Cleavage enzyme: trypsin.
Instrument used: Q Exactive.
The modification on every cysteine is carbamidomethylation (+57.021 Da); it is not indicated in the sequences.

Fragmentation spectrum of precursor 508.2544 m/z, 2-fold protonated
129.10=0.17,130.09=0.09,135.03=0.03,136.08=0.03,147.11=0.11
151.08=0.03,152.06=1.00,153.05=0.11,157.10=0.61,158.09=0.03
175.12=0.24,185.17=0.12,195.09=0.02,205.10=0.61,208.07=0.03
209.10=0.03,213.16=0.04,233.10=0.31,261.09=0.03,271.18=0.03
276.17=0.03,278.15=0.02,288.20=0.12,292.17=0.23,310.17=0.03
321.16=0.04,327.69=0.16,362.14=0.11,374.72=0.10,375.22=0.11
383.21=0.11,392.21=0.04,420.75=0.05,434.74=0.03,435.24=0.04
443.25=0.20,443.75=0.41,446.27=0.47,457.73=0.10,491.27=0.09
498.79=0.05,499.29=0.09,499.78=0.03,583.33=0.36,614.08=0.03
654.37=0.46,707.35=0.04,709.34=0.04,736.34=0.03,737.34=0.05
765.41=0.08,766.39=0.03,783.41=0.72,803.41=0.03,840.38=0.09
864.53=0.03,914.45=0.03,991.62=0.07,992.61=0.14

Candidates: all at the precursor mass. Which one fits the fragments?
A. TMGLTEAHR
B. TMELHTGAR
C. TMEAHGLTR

The answer is TMEAHGLTR, option C. Looking at matched b and y ions, we get 6 for A, 9 for B and 13 for C.

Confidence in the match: 0.99
Peak assignments:
  158.09 y1-NH3
  175.12 y1
  195.09 int. HG
  205.10 a2
  209.10 int. AH
  233.10 b2
  261.09 int. ME
  276.17 y2
  292.17 y5^2
  327.69 y6^2
  362.14 b3
  383.21 y7-H2O^2
  392.21 y7^2
  446.27 y4
  457.73 y8^2
  583.33 y5
  654.37 y6
  765.41 y7-H2O
  766.39 y7-NH3
  783.41 y7
  914.45 y8